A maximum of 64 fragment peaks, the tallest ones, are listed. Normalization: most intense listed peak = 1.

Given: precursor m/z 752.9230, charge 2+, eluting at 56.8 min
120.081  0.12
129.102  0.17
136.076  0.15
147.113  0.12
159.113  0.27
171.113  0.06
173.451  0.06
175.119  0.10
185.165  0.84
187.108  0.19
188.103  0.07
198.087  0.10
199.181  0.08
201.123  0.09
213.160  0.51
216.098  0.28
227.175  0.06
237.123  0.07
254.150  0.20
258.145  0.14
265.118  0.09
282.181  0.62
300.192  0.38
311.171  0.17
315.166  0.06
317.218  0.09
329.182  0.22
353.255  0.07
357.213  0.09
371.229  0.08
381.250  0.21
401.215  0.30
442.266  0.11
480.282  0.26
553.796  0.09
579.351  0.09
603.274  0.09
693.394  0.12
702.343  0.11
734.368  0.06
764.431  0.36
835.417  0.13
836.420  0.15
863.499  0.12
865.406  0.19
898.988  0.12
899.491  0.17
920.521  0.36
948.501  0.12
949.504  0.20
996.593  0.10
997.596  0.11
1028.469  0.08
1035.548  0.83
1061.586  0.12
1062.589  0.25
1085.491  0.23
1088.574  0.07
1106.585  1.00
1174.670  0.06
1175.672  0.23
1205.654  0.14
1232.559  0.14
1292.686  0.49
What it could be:
1) VISVADGVANVYGLK - firm
Modified residues: none | Molecular formula: C68H113N17O21 | Calculated mass: 1503.8297 Da | Precursor error: +1.2 ppm | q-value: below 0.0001 | Observed mass: 1503.831 Da | Residues the ladder does not order: V1-I2, G13-L14
Annotation:
y1-H2O: 129.102
imm Y: 136.076
y1: 147.113
int. SV-CO: 159.113
int. VA: 171.113
a2: 185.165
int. SV: 187.108
int. IS: 201.123
b2: 213.160
int. SVA: 258.145
b3-H2O: 282.181
b3: 300.192
y3: 317.218
int. ISVA: 371.229
b4-H2O: 381.250
y4: 480.282
y11++: 553.796
y5: 579.351
y6: 693.394
y7: 764.431
y8: 863.499
y9: 920.521
y10: 1035.548
y11-H2O: 1088.574
y11: 1106.585
y12: 1205.654
y13: 1292.686
Further peaks fit a co-eluting peptide: ATVFGYYVSDPER, charge 2, m/z 752.36; its peaks: y1 175.119, y3 401.215, y5 603.274, y6 702.343, y7 865.406, y8 1028.469, y9 1085.491, y10 1232.559

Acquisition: Species in the dataset: Sulfurospirillum multivorans and Sulfurospirillum cavolei NBRC 109482. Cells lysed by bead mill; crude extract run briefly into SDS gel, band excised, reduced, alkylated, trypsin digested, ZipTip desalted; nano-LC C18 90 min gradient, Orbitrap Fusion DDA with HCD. Conditions of this sample: material: cells; extract: crude extract, short SDS gel cleanup. The peptides come from proteins digested with trypsin. The instrument was Orbitrap Fusion, and the fragmentation method was HCD.